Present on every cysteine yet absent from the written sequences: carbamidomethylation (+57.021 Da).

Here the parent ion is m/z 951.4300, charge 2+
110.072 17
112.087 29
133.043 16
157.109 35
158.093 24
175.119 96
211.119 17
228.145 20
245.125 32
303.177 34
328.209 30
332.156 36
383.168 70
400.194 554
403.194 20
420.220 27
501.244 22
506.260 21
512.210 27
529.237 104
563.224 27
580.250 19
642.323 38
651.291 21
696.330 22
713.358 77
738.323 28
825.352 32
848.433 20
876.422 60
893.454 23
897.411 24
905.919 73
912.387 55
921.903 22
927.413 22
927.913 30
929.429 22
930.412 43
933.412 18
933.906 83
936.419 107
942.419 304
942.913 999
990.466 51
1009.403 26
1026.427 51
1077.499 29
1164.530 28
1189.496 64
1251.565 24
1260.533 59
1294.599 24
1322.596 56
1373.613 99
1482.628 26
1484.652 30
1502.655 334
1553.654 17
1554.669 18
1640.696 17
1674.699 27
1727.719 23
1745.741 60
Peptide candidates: {"RAGDELAYNSSSACASSR": "very likely, 90%"}
PTMs: only the fixed ones | Molecular formula: C74H120N26O31S | Calculated mass: 1900.8334 Da | Species: Homo sapiens
Explained peaks:
R-NH3 immonium	112.087
C(cam) immonium	133.043
y1-H2O	157.109
y1-NH3	158.093
y1	175.119
b2-NH3	211.119
b2	228.145
y2-NH3	245.125
y3-NH3	332.156
b4-NH3	383.168
b4	400.194
y4-NH3	403.194
y4	420.220
a5	501.244
b5-NH3	512.210
b5	529.237
y5-NH3	563.224
y5	580.250
b6	642.323
y6	651.291
b7-NH3	696.330
b7	713.358
y7	738.323
y8	825.352
a8	848.433
b8	876.422
y9	912.387
precursor-H2O²⁺	942.419
precursor-NH3²⁺	942.913
b9	990.466
y10-NH3	1009.403
y10	1026.427
b10	1077.499
b11	1164.530
y11	1189.496
b12	1251.565
y12	1260.533
a13	1294.599
b13	1322.596
y13	1373.613
b14	1482.628
y14-H2O	1484.652
y14	1502.655
b15	1553.654
b15 M+1	1554.669
b16	1640.696
y16	1674.699
b17	1727.719
y17	1745.741

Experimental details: Material from Homo sapiens was analysed. Experimental condition: strain: HEK293; material: cells; extract: total proteome; method: SILAC labelling; fraction: 12. Proteolysis was carried out with trypsin. Fragmentation was done with HCD.